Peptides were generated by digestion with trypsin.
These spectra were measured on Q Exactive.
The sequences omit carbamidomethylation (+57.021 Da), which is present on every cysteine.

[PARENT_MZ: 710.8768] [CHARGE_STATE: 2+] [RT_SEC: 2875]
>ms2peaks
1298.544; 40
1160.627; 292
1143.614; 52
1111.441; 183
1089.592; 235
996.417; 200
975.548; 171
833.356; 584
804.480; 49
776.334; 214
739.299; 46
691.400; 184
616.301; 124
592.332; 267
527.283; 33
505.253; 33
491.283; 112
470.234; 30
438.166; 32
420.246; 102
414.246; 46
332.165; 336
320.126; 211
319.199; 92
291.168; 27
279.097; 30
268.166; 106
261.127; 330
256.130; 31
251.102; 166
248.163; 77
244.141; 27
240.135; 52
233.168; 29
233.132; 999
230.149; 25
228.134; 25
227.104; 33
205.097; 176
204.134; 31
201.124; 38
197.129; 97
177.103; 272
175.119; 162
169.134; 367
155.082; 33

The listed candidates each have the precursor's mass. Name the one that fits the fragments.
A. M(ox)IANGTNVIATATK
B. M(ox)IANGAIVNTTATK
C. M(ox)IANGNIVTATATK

Result: C, M(ox)IANGNIVTATATK. Matched fragment ions of the b and y series: 9 for A, 8 for B and 12 for C.

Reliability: confident, 99%
Labelled peaks: 197.13 = b2-CH4SO, 201.12 = internal VT, 228.13 = internal NI, 230.15 = y2-H2O, 233.13 = a2, 248.16 = y2, 261.13 = b2, 268.17 = b3-CH4SO, 319.20 = y3, 332.17 = b3, 420.25 = y4, 491.28 = y5, 592.33 = y6, 691.40 = y7, 804.48 = y8, 975.55 = y10, 1089.59 = y11, 1160.63 = y12